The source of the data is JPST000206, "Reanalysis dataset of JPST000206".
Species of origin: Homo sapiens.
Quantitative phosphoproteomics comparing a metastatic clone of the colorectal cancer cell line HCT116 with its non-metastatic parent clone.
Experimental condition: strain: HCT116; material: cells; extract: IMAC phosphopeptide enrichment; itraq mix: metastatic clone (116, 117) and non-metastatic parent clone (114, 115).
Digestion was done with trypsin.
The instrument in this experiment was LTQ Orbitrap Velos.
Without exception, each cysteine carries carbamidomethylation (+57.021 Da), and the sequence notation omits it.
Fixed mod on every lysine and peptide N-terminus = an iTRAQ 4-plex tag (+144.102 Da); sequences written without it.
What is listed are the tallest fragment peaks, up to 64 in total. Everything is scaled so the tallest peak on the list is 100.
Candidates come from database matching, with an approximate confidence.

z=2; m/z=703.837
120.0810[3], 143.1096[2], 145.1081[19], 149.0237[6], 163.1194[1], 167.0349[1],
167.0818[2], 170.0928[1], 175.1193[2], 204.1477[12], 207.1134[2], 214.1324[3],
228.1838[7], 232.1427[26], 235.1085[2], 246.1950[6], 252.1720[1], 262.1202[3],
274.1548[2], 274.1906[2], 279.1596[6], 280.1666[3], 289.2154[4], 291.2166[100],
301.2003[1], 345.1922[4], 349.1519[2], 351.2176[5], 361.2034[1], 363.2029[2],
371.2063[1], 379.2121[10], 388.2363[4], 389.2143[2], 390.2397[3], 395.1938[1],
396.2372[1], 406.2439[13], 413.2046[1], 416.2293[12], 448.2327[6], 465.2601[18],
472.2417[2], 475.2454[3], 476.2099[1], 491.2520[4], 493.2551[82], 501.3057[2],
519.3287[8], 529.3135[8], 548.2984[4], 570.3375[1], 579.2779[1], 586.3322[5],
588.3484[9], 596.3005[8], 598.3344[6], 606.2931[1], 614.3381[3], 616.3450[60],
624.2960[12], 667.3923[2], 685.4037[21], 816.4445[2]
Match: SFNMPS[Phospho]LDK, 0.99
Formula: C53[13C]6H96N13[15N]2O20PS; Intensity explained: 62%; Cleavages seen: 7 of 8
Fragment assignments:
- 291.2166: y1
- 493.2551: b3
- 232.1427: b1
- 685.4037: y5-H3PO4
- 465.2601: a3
- 406.2439: y2
- 204.1477: a1
- 624.2960: b4
- 379.2121: b2
- 588.3484: y4-H3PO4
- 596.3005: a4
- 519.3287: y3
- 351.2176: a2
- 388.2363: y2-H2O
- 262.1202: internal FN
- 120.0810: immonium F
- 475.2454: b3-H2O
- 274.1906: y1-NH3
- 816.4445: y6-H3PO4
- 389.2143: y2-NH3
- 361.2034: b2-H2O